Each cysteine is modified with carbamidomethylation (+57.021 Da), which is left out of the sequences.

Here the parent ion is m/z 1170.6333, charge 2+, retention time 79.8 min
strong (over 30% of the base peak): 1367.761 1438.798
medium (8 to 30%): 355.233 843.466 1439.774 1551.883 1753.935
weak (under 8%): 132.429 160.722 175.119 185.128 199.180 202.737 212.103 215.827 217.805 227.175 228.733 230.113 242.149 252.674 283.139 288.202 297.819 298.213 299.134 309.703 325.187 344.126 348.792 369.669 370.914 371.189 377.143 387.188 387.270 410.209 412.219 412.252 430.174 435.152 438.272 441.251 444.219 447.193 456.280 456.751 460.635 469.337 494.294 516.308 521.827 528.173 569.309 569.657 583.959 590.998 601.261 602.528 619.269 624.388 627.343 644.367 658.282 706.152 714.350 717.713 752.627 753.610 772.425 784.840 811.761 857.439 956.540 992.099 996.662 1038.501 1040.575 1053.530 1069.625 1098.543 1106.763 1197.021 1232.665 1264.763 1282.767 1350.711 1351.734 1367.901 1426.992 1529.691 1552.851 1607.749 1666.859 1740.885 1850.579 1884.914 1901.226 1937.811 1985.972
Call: LLQTMSDLAPSNLLAQQEVLR (99%)
Matched intensity: 60% | Residues the ladder does not order: S6-D7, P10-N12
Marked peaks: 175.119 [y1], 288.202 [y2], 387.270 [y3], 516.308 [y4], 644.367 [y5], 772.425 [y6], 843.466 [y7], 956.540 [y8], 1069.625 [y9], 1367.761 [y12], 1438.798 [y13], 1551.883 [y14], 1753.935 [y16], 227.175 [b2], 355.233 [b3], 456.280 [b4], 627.343 [y5-NH3], 438.272 [b4-H2O], 569.309 [b5-H2O], 1053.530 [b10-NH3], 199.180 [a2], 185.128 [LA internal], 212.103 [QT-H2O internal], 230.113 [QT internal], 242.149 [LQ internal], 298.213 [LLA internal], 299.134 [PSN internal], 387.188 [SDLA internal], 412.219 [PSNL internal], 412.252 [NLLA internal], 435.152 [TMSD internal], 447.193 [MSDL internal]

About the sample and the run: The sample was prepared from Homo sapiens. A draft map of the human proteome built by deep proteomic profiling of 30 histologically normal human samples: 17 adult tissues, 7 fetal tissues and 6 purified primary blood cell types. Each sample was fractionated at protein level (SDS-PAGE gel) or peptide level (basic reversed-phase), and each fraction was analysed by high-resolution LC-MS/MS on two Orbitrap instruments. Conditions of this sample: clinical group: histologically normal; time: adult; material: B cells; extract: basic reversed-phase peptide fractionation; method: basic reversed-phase fractionation, LTQ Orbitrap Elite; fraction: 07. Digestion was done with trypsin. Fragmentation: HCD.